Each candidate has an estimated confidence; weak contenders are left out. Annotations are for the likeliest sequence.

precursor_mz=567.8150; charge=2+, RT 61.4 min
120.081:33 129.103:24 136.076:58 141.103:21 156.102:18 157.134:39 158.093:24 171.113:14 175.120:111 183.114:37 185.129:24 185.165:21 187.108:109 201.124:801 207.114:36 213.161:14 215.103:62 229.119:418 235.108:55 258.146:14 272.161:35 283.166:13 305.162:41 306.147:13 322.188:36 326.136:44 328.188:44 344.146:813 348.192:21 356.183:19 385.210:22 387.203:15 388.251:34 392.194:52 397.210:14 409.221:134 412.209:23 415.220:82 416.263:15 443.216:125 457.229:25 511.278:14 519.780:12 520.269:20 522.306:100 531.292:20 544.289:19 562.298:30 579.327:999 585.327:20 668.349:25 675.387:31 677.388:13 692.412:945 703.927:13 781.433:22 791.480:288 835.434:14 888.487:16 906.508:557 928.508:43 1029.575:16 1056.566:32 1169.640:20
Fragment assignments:
y1	175.12
y2	322.19
y3	409.22
y4	522.31
y5	579.33
y6	692.41
y7	791.48
y8	906.51
b2	229.12
b3	344.15
b4	443.22
y1-NH3	158.09
y2-NH3	305.16
y3-NH3	392.19
y5-NH3	562.30
y6-NH3	675.39
b3-H2O	326.14
a2	201.12
a4	415.22
LG internal	171.11
VL-CO internal	185.17
DV-CO internal	187.11
SF-CO internal	207.11
VL internal	213.16
DV internal	215.10
SF internal	235.11
GLS internal	258.15
LDV internal	328.19
LSF internal	348.19
DVLG internal	385.21
immonium F	120.08
Best hit: DLDVLGLSFR, probability 0.99
Intensity explained: 89%
Bonds covered: 8 of 9
Protein match: Beta-arrestin-2 (ARRB2, P32121)
Protein positions: 68-77
Measured neutral mass: 1133.615 Da
Residues whose order the peaks leave open: D1-L2

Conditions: The sample comes from Homo sapiens. Method used for fragmentation: HCD.